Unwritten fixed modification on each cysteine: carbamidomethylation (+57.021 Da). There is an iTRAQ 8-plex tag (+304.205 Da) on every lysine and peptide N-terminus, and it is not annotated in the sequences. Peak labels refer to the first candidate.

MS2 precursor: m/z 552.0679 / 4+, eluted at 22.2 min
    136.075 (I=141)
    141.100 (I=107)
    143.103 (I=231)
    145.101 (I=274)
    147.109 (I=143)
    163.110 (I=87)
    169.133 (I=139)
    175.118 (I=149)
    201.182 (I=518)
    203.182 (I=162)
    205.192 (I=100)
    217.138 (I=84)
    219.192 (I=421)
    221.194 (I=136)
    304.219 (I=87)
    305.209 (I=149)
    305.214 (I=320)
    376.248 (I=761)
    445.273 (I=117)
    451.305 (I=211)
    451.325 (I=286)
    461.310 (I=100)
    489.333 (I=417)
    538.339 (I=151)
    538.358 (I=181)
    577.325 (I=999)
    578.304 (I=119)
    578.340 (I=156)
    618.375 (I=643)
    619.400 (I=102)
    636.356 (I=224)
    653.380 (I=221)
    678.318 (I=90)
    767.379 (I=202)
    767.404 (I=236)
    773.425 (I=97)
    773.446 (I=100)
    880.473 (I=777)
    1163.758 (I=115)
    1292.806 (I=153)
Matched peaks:
| m/z | ion |
|---|---|
| 451.325 | y1 +K |
| 538.358 | y2 +S |
| 653.380 | y3 +D |
| 376.248 | b1 +A |
| 489.333 | b2 +L |
| 618.375 | b3 +E |
| 1163.758 | b5 +IK |
| 1292.806 | b6 +E |
| 636.356 | y3-17 |
| 767.379 | y4-17 |
| 305.214 | whole tag |
Candidates:
1. ALEIKEEMDSK: confident, 99%
Chemical formula: C75[13C]21H165N22[15N]3O30S
Theoretical neutral mass: 2204.2490 Da
Mass error: -3.0 ppm
Intensity explained: 36%
Bond coverage: 8 of 10
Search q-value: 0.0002
Neutral mass: 2204.242 Da

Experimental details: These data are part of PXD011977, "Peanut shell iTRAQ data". Organism of origin: Arachis hypogaea. Experimental condition: run type: fraction series; material: shell; extract: high-pH reversed-phase peptide fraction; itraq channels: mixed treatment conditions. Protease for the digest: trypsin. The experiment used TripleTOF 5600 as its mass spectrometer.